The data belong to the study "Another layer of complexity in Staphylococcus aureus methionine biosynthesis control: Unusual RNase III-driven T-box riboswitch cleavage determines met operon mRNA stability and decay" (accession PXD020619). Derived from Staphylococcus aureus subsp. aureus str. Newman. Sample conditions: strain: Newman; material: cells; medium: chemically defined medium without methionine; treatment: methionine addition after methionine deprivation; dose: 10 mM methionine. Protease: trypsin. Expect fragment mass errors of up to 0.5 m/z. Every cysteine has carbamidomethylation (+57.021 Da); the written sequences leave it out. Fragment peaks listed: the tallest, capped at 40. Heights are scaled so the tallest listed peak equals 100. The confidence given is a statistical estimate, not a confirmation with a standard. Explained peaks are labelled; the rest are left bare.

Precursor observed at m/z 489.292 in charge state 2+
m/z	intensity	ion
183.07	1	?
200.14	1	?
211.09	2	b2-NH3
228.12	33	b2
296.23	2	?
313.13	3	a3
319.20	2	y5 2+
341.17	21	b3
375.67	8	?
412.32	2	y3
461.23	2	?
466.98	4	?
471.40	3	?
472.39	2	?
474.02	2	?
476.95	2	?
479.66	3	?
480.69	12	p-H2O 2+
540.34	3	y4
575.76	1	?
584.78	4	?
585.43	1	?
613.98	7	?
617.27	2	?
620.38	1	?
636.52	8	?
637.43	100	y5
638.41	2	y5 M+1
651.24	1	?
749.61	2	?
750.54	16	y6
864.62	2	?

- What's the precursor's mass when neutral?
  In daltons, 976.569, from (m/z − 1.00728) × 2.

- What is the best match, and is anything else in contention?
  INIPQNLR[+10.0083] (prob. 99%)

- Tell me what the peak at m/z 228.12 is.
  Ion: b2. m/z: 228.12. Corresponds to the first 2 residues (IN), charge 1+.

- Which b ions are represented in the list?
  b2 and b3.

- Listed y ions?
  y3, y4, y5 and y6.